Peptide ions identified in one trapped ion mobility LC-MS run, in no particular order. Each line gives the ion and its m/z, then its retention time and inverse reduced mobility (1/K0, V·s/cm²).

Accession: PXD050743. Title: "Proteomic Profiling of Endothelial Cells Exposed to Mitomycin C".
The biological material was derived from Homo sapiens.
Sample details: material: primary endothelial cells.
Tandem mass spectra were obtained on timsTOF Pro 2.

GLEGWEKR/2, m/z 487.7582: 12.6 min, 1/K0 0.831
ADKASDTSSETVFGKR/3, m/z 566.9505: 10.5 min, 1/K0 0.859
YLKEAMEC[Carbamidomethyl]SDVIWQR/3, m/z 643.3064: 33.2 min, 1/K0 0.853
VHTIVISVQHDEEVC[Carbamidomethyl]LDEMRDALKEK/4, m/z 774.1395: 42.8 min, 1/K0 0.939
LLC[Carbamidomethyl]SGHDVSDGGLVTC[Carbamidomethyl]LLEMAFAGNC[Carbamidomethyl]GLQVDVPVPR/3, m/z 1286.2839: 63.8 min, 1/K0 1.142
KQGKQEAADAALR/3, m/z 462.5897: 6.7 min, 1/K0 0.774
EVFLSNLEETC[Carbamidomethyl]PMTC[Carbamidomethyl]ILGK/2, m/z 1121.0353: 57.5 min, 1/K0 1.206
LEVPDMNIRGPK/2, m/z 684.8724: 29.7 min, 1/K0 0.988
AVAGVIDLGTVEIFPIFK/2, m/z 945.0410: 63.0 min, 1/K0 1.251
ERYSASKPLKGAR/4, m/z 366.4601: 6.4 min, 1/K0 0.715
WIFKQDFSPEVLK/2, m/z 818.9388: 47.0 min, 1/K0 1.069
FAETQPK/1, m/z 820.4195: 6.7 min, 1/K0 1.017
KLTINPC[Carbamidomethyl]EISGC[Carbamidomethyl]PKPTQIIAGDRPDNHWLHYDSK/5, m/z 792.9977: 38.2 min, 1/K0 0.995
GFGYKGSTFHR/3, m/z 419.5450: 12.0 min, 1/K0 0.708
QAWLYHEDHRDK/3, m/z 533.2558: 10.5 min, 1/K0 0.775
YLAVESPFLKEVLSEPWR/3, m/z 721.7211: 60.3 min, 1/K0 0.947
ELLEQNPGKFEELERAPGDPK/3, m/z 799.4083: 29.9 min, 1/K0 1.023
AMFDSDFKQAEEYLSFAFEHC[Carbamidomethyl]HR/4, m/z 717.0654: 59.2 min, 1/K0 0.894
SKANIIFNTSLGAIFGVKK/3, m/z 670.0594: 52.6 min, 1/K0 0.928
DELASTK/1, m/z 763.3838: 8.6 min, 1/K0 1.028
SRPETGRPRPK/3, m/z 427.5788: 2.7 min, 1/K0 0.733
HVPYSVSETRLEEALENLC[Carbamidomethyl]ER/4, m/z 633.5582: 46.8 min, 1/K0 0.880
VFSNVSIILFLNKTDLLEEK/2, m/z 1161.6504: 61.1 min, 1/K0 1.354
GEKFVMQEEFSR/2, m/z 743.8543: 23.9 min, 1/K0 0.983
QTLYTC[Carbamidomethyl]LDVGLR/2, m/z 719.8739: 40.5 min, 1/K0 0.992
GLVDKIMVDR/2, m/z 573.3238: 28.4 min, 1/K0 0.890
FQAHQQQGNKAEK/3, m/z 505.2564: 5.2 min, 1/K0 0.785
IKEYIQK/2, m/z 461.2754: 8.7 min, 1/K0 0.797
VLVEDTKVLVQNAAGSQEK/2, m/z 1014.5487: 28.8 min, 1/K0 1.210
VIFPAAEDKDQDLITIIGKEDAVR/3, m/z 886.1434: 50.4 min, 1/K0 1.100
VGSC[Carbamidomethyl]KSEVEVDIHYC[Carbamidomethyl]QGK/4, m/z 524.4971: 17.4 min, 1/K0 0.842
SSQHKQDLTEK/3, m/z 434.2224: 0.4 min, 1/K0 0.688
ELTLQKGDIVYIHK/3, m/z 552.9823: 27.1 min, 1/K0 0.824
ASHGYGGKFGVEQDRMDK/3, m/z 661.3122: 11.0 min, 1/K0 0.898
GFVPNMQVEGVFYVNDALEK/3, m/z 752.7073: 57.2 min, 1/K0 0.983
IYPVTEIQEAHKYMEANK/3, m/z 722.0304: 33.0 min, 1/K0 0.930
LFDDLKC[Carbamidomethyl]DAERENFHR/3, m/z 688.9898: 24.8 min, 1/K0 0.902
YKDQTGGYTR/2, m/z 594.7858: 6.4 min, 1/K0 0.878
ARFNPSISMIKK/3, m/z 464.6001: 20.8 min, 1/K0 0.773
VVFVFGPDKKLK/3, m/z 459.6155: 28.2 min, 1/K0 0.757
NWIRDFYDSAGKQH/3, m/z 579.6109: 31.8 min, 1/K0 0.828
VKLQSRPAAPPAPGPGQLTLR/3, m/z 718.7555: 25.7 min, 1/K0 0.885
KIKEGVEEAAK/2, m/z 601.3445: 6.5 min, 1/K0 0.891
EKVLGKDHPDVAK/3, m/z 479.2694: 7.6 min, 1/K0 0.797
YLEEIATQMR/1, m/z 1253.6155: 28.5 min, 1/K0 1.531
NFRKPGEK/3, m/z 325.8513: 5.6 min, 1/K0 0.653
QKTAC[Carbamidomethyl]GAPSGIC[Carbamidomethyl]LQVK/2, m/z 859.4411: 21.3 min, 1/K0 1.064
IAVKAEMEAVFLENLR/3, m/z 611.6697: 52.4 min, 1/K0 0.873
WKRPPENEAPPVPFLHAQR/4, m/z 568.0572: 29.3 min, 1/K0 0.892
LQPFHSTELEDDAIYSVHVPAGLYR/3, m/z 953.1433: 50.1 min, 1/K0 1.122
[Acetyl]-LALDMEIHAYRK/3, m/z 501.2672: 37.8 min, 1/K0 0.764
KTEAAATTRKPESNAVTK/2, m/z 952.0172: 6.1 min, 1/K0 1.161
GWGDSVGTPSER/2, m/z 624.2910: 16.4 min, 1/K0 0.910
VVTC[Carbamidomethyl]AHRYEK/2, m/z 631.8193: 6.1 min, 1/K0 0.936
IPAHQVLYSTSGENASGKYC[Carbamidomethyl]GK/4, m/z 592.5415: 14.9 min, 1/K0 0.867
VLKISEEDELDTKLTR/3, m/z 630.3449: 26.7 min, 1/K0 0.892
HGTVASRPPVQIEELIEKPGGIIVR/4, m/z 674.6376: 46.1 min, 1/K0 0.961
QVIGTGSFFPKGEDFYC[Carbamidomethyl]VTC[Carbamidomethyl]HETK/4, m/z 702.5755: 42.3 min, 1/K0 0.954
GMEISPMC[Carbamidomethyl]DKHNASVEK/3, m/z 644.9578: 14.7 min, 1/K0 0.864
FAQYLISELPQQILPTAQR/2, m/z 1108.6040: 58.7 min, 1/K0 1.269
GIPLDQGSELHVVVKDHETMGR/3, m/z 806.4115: 28.8 min, 1/K0 0.969